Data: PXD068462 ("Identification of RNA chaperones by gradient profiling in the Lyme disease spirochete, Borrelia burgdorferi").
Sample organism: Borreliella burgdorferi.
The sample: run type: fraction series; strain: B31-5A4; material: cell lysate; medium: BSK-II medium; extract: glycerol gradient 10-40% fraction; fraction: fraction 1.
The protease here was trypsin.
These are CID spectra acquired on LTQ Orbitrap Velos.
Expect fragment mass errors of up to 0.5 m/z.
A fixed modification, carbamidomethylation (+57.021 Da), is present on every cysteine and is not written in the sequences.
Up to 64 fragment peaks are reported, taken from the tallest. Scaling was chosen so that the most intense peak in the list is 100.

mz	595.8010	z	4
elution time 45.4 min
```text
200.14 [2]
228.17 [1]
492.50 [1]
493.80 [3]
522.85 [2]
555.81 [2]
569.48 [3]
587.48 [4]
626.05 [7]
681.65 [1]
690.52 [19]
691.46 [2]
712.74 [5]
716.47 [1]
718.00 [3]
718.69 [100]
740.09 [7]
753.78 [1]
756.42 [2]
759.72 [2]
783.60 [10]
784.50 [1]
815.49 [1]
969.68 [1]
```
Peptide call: NISKSGEVSVELNDTDSSAATKK (confidence 90%)
Molecular formula: C97H166N28O41; Mass error: -0.7 ppm; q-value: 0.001; Organism: Borreliella burgdorferi; Observed mass: 2379.175 Da; Residues the ladder does not order: S3-E7, L12-K23
Fragment ions: 200.14 [a2], 228.17 [b2], 493.80 [y14^3], 522.85 [y15^3], 555.81 [y16^3], 626.05 [y12^2], 690.52 [y13^2], 716.47 [b7], 718.69 [y21^3], 740.09 [y14^2], 756.42 [y22^3], 783.60 [y15^2], 815.49 [b8]